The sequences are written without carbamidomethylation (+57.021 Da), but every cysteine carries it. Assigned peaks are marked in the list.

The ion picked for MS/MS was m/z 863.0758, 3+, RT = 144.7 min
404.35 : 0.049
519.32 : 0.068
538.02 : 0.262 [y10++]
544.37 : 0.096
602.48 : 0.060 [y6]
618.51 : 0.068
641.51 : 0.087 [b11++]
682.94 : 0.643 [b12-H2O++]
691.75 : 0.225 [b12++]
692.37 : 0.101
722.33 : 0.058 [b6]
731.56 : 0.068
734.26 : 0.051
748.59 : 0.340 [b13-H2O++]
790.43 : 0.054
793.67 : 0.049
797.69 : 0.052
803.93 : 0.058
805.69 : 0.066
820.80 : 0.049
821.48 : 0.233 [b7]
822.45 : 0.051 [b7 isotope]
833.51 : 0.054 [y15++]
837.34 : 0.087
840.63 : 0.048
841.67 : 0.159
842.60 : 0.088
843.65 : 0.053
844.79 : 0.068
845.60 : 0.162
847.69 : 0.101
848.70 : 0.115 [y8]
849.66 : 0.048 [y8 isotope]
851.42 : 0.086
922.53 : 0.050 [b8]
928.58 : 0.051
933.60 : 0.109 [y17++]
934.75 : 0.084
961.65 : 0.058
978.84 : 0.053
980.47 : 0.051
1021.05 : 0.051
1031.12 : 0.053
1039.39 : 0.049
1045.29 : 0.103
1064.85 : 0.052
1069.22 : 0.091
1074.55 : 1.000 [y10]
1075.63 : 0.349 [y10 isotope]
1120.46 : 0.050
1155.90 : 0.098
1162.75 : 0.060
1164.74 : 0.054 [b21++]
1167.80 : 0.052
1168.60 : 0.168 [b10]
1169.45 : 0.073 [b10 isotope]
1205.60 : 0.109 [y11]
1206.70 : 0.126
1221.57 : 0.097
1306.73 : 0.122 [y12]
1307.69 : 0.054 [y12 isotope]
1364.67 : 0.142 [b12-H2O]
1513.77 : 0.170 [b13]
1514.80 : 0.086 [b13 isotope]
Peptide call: (carb)-EHSPDLVTMDITMPEMDGITALK
Estimated confidence: 65%
Runners-up: anything else [35%]

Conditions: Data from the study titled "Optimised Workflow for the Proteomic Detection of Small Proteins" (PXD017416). organism=Bacillus subtilis subsp. subtilis str. 168. Recorded for this sample: strain: 168 trp+; material: cells; extract: Lys-C digest; method: LTQ Orbitrap Elite, CID. The technique used to fragment the peptides was CID. Fragments were measured at unit resolution, so match them within 0.5 m/z.